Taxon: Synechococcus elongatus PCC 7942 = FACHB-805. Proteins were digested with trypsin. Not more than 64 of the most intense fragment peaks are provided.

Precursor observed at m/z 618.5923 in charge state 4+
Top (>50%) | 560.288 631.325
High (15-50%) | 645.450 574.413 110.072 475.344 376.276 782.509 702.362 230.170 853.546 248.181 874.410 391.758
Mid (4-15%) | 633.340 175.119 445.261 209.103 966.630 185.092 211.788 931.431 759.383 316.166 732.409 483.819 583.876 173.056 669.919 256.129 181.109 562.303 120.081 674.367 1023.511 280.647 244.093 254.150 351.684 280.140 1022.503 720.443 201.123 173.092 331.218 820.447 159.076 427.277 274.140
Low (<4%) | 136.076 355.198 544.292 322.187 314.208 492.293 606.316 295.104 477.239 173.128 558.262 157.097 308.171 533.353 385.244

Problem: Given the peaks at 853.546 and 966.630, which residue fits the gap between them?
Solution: A residue mass of 113.084, that of leucine or isoleucine (L/I), matches the observed gap of 113.084.

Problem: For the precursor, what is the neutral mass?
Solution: 2470.340 Da [(m/z − 1.00728) × 4].

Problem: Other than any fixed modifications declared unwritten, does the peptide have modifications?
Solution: Yes, modified as follows: a TMT 6/10/11-plex tag on the N-terminus and a TMT 6/10/11-plex tag on K21.

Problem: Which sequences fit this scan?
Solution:
* [+229.1629]-TNDAAGDGTTTATVLAHAVVK[+229.1629] | 0.99

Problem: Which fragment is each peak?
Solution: 110.072 immonium H | 159.076 internal-GT | 173.056 internal-GD | 173.092 internal-TA | 173.128 internal-TV-CO | 181.109 internal-AH-CO | 201.123 internal-TV | 209.103 internal-AH | 230.170 cleaved tag | 244.093 internal-AGD | 256.129 internal-TTA-H2O | 274.140 internal-TTA | 280.140 internal-AHA | 308.171 internal-HAV | 314.208 internal-TVL | 322.187 internal-LAH | 331.218 b1 | 376.276 y1 | 385.244 internal-ATVL | 391.758 y5^2 | 427.277 y6^2 | 445.261 b2 | 475.344 y2 | 483.819 y7^2 | 533.353 y8^2 | 560.288 b3 | 574.413 y3 | 583.876 y9^2 | 631.325 b4 | 645.450 y4 | 669.919 y11^2 | 674.367 a5 | 702.362 b5 | 720.443 y12^2 | 759.383 b6 | 782.509 y5 | 853.546 y6 | 874.410 b7 | 931.431 b8 | 966.630 y7
Probably mixed in: [+229.1629]-SGSTAVVSDTLFFHR (3+), giving 175.119 y1 | 562.303 b4 | 606.316 y4 | 633.340 b5 | 732.409 b6 | 820.447 y6 | 1022.503 y8